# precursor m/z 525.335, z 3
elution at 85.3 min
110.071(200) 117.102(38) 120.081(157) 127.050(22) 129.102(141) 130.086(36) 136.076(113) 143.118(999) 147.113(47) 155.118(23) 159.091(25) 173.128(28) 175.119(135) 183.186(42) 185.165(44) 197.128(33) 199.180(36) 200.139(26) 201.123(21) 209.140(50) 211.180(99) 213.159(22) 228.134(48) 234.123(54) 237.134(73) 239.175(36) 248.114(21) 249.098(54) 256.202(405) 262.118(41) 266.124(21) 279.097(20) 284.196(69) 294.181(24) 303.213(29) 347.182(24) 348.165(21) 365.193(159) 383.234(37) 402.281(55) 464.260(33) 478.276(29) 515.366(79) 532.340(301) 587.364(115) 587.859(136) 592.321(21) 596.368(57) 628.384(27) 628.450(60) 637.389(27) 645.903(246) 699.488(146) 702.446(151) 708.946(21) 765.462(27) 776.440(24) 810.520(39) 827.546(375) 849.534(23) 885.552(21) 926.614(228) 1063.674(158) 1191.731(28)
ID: (cam)-LIVQHVQALLVKR [85%]
Modified residues: carbamidomethylation on the N-terminus | Elemental formula: C72H128N22O17 | Monoisotopic mass: 1572.9828 Da | Bonds covered: 12 of 12 | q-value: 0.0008 | Source protein: Retinal-specific phospholipid-transporting ATPase ABCA4 (ABCA4, F1MWM0) | Location: 1348-1360 | Observed mass: 1572.983 Da
Fragment ions:
mz,ion
175.119,y1 +R
303.213,y2 +K
402.281,y3 +V
515.366,y4 +L
628.450,y5 +L
699.488,y6 +A
827.546,y7 +Q
926.614,y8 +V
1063.674,y9 +H
532.340,y9²⁺
1191.731,y10 +Q
596.368,y10²⁺
645.903,y11²⁺ +V
702.446,y12²⁺ +I
284.196,b2 +(cam)-LI
810.520,y7-NH3
587.859,y10-NH3²⁺
637.389,y11-NH3²⁺
143.118,a1
256.202,a2
185.165,int. IV-CO
200.139,int. VQ-CO
209.140,int. HV-CO
213.159,int. IV
228.134,int. VQ
237.134,int. HV
266.124,int. QH
365.193,int. VQH
464.260,int. VQHV
478.276,int. IVQH
110.071,immonium H

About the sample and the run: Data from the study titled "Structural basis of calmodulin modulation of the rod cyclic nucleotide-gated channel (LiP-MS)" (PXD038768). The sample analysed here came from Bos taurus. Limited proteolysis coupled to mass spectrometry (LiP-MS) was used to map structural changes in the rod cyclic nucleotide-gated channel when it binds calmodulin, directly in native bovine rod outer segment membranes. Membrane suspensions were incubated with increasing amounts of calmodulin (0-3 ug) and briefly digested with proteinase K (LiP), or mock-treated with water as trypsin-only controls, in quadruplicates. Sample details: material: rod outer segment membranes. Protease: trypsin. Instrument: Orbitrap Exploris 480 (fragmentation by HCD).